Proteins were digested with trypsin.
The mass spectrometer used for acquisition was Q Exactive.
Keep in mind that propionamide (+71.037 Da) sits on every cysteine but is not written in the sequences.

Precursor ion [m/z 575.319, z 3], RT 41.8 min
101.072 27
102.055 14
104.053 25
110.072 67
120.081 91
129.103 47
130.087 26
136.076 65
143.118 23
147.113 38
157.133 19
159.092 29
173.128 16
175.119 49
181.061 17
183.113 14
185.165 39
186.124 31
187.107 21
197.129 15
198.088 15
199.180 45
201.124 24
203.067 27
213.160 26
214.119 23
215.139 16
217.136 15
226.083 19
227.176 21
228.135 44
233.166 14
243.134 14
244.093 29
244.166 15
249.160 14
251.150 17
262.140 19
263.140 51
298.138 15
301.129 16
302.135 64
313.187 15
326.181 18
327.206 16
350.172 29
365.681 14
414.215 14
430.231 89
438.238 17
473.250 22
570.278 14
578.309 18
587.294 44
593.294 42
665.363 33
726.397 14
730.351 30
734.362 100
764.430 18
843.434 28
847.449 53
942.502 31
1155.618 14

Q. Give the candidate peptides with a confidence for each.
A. QDVLINVVIHYPADK - secure, 99%

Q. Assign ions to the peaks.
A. 101.072: a1; 110.072: H immonium; 129.103: y1-H2O; 130.087: y1-NH3; 136.076: Y immonium; 147.113: y1; 226.083: b2-H2O; 244.093: b2; 262.140: y2; 313.187: internal NVV; 365.681: y6(2+); 414.215: internal IHY; 430.231: y4; 438.238: b4-H2O; 578.309: y10(2+); 593.294: y5; 665.363: b6-H2O; 730.351: y6; 764.430: b7-H2O; 843.434: y7; 942.502: y8; 1155.618: y10

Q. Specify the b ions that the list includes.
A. b2.